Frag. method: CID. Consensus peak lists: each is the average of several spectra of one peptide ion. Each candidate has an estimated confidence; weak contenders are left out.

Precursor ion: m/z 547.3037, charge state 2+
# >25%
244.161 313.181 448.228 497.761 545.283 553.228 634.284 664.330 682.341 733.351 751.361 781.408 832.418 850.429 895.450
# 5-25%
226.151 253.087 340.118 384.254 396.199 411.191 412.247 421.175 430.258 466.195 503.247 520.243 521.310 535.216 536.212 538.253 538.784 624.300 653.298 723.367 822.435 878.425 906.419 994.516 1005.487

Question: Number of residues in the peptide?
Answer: 10 residues long.

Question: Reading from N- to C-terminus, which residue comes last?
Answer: Lysine (K)

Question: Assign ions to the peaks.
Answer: [(244.161, "y2 +PK"), (430.258, "y4 +SV"), (545.283, "y5 +D"), (682.341, "y6 +H"), (781.408, "y7 +V"), (895.450, "y8 +N"), (448.228, "y8^2"), (994.516, "y9 +V"), (497.761, "y9^2"), (313.181, "b3 +VVN"), (412.247, "b4 +V"), (664.330, "b6 +HD"), (751.361, "b7 +S"), (850.429, "b8 +V"), (226.151, "y2-H2O"), (878.425, "y8-NH3"), (733.351, "b7-H2O"), (832.418, "b8-H2O"), (384.254, "a4"), (723.367, "a7"), (822.435, "a8"), (538.784, "prec-NH3^2"), (253.087, "HD internal"), (340.118, "HDS internal"), (466.195, "NVHD internal")]

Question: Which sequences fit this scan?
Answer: VVNVHDSVPK (secure, 99%)

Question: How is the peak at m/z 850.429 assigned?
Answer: m/z: 850.429 | Ion: b8 | Description: the first 8 residues (VVNVHDSV), charge 1+